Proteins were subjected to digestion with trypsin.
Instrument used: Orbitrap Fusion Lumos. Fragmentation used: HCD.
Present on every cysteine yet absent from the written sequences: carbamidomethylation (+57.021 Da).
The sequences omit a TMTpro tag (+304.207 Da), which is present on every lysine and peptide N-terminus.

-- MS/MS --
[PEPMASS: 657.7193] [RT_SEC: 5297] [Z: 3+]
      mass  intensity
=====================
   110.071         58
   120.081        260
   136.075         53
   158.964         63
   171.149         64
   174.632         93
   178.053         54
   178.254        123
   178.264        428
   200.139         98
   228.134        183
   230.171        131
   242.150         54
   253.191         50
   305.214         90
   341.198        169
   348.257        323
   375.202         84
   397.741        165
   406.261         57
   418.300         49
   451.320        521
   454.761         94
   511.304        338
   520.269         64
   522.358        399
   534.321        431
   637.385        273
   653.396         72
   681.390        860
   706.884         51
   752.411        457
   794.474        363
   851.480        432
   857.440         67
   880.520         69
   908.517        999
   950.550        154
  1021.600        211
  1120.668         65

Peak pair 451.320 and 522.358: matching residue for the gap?
Taking the difference yields 71.038, in agreement with alanine (A), residue mass 71.037.

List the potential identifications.
TQFLNIVVDDAK
How sure: 99%

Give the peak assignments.
mz,ion
120.081,Imm-F
200.139,int LN-CO
228.134,int LN
305.214,cleaved tag
375.202,int FLN
406.261,b1
451.320,y1
522.358,y2
534.321,b2
637.385,y3
653.396,a3
681.390,b3
752.411,y4
794.474,b4
851.480,y5
880.520,a5
908.517,b5
950.550,y6
1021.600,b6
1120.668,b7

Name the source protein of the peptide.
Interferon gamma inducible protein 47 (Ifi47, Q99M59), residues 397 to 408.